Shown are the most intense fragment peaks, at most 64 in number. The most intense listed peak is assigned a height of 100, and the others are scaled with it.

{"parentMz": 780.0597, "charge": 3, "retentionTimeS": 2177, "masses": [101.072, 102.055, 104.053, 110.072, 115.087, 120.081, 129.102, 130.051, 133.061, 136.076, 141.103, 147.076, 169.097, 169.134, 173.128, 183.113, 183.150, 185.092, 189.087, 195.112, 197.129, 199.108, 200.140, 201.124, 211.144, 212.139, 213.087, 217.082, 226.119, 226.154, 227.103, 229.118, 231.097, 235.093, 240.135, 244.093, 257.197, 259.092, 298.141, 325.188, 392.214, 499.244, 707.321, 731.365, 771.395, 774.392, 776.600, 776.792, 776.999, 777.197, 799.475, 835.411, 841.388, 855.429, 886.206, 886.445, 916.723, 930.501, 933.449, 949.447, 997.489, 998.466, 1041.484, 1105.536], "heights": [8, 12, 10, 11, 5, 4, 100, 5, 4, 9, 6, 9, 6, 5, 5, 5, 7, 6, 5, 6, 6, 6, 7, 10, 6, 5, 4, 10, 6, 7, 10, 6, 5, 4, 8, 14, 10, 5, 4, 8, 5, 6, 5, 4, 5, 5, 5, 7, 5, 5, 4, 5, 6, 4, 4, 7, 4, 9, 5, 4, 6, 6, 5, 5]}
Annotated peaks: 707.321 [y6]; 835.411 [y7 +K]; 841.388 [y15^2+]; 949.447 [y17^2+ +TD]; 1041.484 [y19^2+ +AI]; 1105.536 [y20^2+ +K]; 257.197 [b2 +KK]; 129.102 [b2^2+]; 799.475 [b8]; 930.501 [b9 +M]; 189.087 [y2-H2O]; 774.392 [parent-NH3^3+]; 101.072 [imm Q]; 102.055 [imm E]; 104.053 [imm M]
Best match: KKAITDAAMMAEELKKEQDTS, probability 90%
Error: +0.7 ppm
Intensity explained: 39%
Cleavages seen: 8 of 20
Residues whose order the peaks leave open: A3-I4, T5-D6, M10-L14, K16-S21

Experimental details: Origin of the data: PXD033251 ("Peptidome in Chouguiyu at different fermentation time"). The sample comes from Siniperca chuatsi. Experimental condition: material: fermented fish (Chouguiyu); treatment: spontaneous fermentation; time: 8 days fermentation; extract: peptide extract (0.01 M HCl, ethanol deproteinised). The workflow contained no protease digestion step. For these measurements the instrument was Q Exactive HF and fragmentation was done by HCD.